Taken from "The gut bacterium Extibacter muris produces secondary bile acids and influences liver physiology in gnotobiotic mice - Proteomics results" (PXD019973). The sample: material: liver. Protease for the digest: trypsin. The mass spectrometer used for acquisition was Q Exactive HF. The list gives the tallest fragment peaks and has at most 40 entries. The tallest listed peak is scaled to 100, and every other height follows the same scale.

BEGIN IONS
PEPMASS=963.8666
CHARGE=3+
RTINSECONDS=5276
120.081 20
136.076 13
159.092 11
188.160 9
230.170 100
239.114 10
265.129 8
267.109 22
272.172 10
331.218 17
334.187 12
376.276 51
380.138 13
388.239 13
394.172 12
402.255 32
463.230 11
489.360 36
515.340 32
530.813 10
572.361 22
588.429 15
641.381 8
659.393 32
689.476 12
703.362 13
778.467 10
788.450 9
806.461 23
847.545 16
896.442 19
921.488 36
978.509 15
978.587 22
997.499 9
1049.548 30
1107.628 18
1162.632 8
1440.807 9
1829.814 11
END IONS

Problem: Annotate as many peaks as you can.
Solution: 376.276 -> y1, 489.360 -> y2, 588.429 -> y3, 689.476 -> y4, 847.545 -> y6, 978.587 -> y7, 1107.628 -> y8, 1440.807 -> y11, 331.218 -> b1, 402.255 -> b2, 515.340 -> b3, 572.361 -> b4, 659.393 -> b5, 806.461 -> b6, 921.488 -> b7, 978.509 -> b8, 1049.548 -> b9, 1162.632 -> b10, 641.381 -> b5-H2O, 788.450 -> b6-H2O, 778.467 -> a6, 239.114 -> internal-HE-CO, 267.109 -> internal-HE, 334.187 -> internal-PVH, 463.230 -> internal-PVHE, 120.081 -> imm(F), 230.170 -> whole tag

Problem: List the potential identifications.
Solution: [TMT6plex]-TAIGSFN[Deamidated]GALSTVPVHEMGTTVIK[TMT6plex]
Probability: 99%
Lower-ranked matches: n/a

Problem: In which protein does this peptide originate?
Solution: Acetyl-CoA acetyltransferase, cytosolic (Acat2, Q8CAY6), residues 16 to 39; the same sequence is also encoded elsewhere (other genes: 1).

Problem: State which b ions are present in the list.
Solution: b1, b2, b3, b4, b5, b6, b7, b8, b9 and b10.

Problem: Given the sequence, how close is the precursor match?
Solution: The deviation from the calculated m/z of 963.8647 is +2.0 ppm.